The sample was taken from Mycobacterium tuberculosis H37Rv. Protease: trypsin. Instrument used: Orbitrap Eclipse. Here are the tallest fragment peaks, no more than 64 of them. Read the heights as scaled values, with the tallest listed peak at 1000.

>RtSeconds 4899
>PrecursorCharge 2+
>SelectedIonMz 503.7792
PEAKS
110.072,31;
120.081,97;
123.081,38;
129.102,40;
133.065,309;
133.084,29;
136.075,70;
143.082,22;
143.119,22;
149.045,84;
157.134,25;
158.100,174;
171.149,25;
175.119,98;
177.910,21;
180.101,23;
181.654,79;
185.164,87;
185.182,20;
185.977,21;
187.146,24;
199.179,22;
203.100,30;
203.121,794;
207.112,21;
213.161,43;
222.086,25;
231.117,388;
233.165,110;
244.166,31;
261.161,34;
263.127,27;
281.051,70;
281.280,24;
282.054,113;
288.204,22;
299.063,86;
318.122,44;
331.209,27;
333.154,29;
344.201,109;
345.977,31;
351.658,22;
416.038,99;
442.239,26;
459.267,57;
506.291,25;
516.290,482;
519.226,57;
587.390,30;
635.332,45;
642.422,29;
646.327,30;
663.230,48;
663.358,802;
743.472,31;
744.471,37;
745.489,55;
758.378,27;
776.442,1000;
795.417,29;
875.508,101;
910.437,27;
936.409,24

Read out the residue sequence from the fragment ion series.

The precursor at m/z 503.7792, charge 2+, has a neutral mass of 1005.544 Da.

Reading the y ions from the C-terminus, with water plus a proton (19.018) as the start:
y1 175.119: +156.101 = R
y? 331.209: +156.090 = maybe R, or G + V; order not shown
y? 459.267: +128.058 = Q
y? 516.290: +57.023 = G
y? 663.358: +147.068 = F
y? 776.442: +113.084 = L/I
y? 875.508: +99.066 = V
Last y ion to whole peptide (MH+): 131.04 = M

Stepping through the b ions from the N-terminus, beginning from a proton (1.007):
b2 231.117: +230.110 = maybe E + T, or M + V; order not shown
b3 344.201: +113.084 = L/I

These steps get as far as MVLFGQ[156.090 Da]R, leaving the gaps open. Each L may be isoleucine.

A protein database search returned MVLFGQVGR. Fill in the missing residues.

156.090: VG, 156.090 by calculation
Peptide mass: 1005.543 Da (calculated).

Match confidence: secure
Ions assigned:
175.12,y1
331.21,y3
459.27,y4
516.29,y5
663.36,y6
776.44,y7
875.51,y8
231.12,b2
344.20,b3
442.24,y4-NH3
646.33,y6-NH3
203.12,a2
185.16,int VL-CO
213.16,int VL
233.17,int LF-CO
261.16,int LF
333.15,int FGQ
120.08,Imm-F